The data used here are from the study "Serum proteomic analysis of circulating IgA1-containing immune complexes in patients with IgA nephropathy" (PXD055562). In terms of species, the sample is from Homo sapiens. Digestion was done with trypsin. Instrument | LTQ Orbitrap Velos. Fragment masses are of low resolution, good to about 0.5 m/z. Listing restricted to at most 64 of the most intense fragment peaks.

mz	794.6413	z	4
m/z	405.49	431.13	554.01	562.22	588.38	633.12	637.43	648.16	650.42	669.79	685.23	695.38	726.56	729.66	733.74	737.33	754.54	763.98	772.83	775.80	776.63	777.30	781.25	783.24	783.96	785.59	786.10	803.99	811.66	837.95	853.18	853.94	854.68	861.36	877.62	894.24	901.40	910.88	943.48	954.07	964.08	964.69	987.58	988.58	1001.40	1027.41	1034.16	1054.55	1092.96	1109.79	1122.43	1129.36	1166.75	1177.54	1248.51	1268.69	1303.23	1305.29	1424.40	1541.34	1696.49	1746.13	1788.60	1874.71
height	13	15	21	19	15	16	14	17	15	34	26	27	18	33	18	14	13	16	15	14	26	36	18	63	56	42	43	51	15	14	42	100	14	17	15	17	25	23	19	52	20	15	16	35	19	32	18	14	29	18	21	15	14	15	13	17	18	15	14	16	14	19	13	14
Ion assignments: 588.38: y9++, 695.38: y11++, 853.94: y14++, 910.88: y15++, 954.07: y16++, 1027.41: y17++, 1122.43: b11+, 786.10: b15++, 894.24: b17++, 943.48: b18++, 1268.69: y22-H2O++, 726.56: b14-H2O++, 777.30: b15-H2O++ or b15-NH3++, 1001.40: b27+++ or b19++
Possible identities:
1) ADVQAHGEGQEFSITCLVDEEEMKKLLR [probable]
Modified residues: none
Share of listed intensity explained: 29%
From protein: Inter-alpha-trypsin inhibitor heavy chain H1 (ITIH1, P19827)
Order taken from the database: A1-E11, C16-L17, E20-R28